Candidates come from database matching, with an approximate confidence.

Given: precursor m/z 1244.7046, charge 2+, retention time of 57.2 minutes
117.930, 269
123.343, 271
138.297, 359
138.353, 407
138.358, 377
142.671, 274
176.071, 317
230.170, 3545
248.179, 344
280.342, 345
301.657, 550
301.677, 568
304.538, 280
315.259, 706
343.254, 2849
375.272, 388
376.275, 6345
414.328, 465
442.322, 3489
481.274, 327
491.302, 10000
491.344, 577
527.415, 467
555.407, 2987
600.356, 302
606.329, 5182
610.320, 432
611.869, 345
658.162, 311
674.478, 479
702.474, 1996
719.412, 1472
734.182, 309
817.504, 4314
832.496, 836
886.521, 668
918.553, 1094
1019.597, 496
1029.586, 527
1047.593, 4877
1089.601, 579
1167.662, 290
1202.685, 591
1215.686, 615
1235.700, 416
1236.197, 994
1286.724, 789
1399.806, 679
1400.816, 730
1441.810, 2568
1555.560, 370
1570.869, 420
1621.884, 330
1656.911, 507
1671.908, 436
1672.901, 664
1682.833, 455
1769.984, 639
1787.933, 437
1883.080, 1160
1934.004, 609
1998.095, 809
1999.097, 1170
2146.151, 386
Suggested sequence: [TMT6plex]-LVLFDTEPAALQEILN[Deamidated]DK[TMT6plex] - almost certain
Chemical formula: C108[13C]8H188N22[15N]2O35 | Share of listed intensity explained: 88% | Species: Oceanidesulfovibrio marinus | Order taken from the database: P8-A9, Q12-E13
Fragment annotation:
mz,ion
376.275,y1+
491.302,y2+
606.329,y3+
719.412,y4+
832.496,y5+
1089.601,y7+
1202.685,y8+
1441.810,y11+
1570.869,y12+
1671.908,y13+
1934.004,y15+
2146.151,y17+
343.254,b1+
442.322,b2+
555.407,b3+
702.474,b4+
817.504,b5+
918.553,b6+
1047.593,b7+
1215.686,b9+
1286.724,b10+
1399.806,b11+
1656.911,b13+
1769.984,b14+
1883.080,b15+
1998.095,b16+
1029.586,b7-H2O+
315.259,a1+
414.328,a2+
527.415,a3+
674.478,a4+
1019.597,a7+
1235.700,precursor-H2O++
1236.197,precursor-NH3++
481.274,PAALQ internal
610.320,PAALQE internal
230.170,tag ion
1400.816,b11+ 13C
1672.901,y13+ 13C
1999.097,b16+ 13C

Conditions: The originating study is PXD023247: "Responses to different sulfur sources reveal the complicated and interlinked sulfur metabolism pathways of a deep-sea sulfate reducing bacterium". The sample was taken from Oceanidesulfovibrio marinus. Sample conditions: run type: fraction series; strain: CS1; material: cells. The peptides result from digestion with trypsin. MS2 spectra: HCD, acquired on Q Exactive Plus.